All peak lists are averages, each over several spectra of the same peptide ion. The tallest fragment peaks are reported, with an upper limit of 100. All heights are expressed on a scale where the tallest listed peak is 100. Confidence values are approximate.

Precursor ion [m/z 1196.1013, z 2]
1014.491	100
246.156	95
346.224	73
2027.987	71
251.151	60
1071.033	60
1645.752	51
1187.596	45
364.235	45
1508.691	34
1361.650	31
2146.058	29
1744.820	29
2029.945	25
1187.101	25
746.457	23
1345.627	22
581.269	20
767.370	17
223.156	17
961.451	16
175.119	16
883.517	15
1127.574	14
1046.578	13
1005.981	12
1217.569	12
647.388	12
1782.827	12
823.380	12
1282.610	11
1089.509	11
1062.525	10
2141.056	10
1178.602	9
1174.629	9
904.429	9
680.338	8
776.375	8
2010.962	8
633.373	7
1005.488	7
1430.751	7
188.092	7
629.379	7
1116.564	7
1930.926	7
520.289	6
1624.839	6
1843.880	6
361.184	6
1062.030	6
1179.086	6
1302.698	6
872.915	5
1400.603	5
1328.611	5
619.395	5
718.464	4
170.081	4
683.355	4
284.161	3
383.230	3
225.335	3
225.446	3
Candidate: HLLPSVVHYQQQGHSVGYDAR [0.99]
PTMs: none
Elemental formula: C106H159N33O31
Share of listed intensity explained: 89%
Bond coverage: 19 of 20
From protein: Chaperone protein HscA (hscA, P0A6Z1)
Location: 51-71
Organism: Escherichia coli
Order not shown by the fragments: G17-Y18
Matched peaks: y1 at 175.119; a2 at 223.156; y2 at 246.156; b2 at 251.151; internal-PSV at 284.161; b3-H2O at 346.224; y3 at 361.184; b3 at 364.235; internal-PSVV at 383.230; internal-PSVVH at 520.289; y5 at 581.269; a6 at 619.395; b6-H2O at 629.379; b6 at 647.388; y6 at 680.338; internal-PSVVHY at 683.355; a7 at 718.464; b7 at 746.457; y7 at 767.370; y14++ at 823.380; y15++ at 872.915; b8 at 883.517; y8 at 904.429; y9 at 961.451; y18-H2O++ at 1005.488; y18-NH3++ at 1005.981; y18++ at 1014.491; b9 at 1046.578; y19-H2O++ at 1062.030; y19-NH3++ at 1062.525; y19++ at 1071.033; y10 at 1089.509; y20++ at 1127.574; b10 at 1174.629; precursor-H2O++ at 1187.101; precursor-NH3++ at 1187.596; y11 at 1217.569; b11 at 1302.698; y12-NH3 at 1328.611; y12 at 1345.627; b12 at 1430.751; y13 at 1508.691; b14 at 1624.839; y14 at 1645.752; y15 at 1744.820; y16 at 1843.880; y17 at 1930.926; y18-NH3 at 2010.962; y18 at 2027.987; y19 at 2141.056; b19 at 2146.058

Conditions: This sample is of Escherichia coli origin. MS/MS fragmentation: HCD.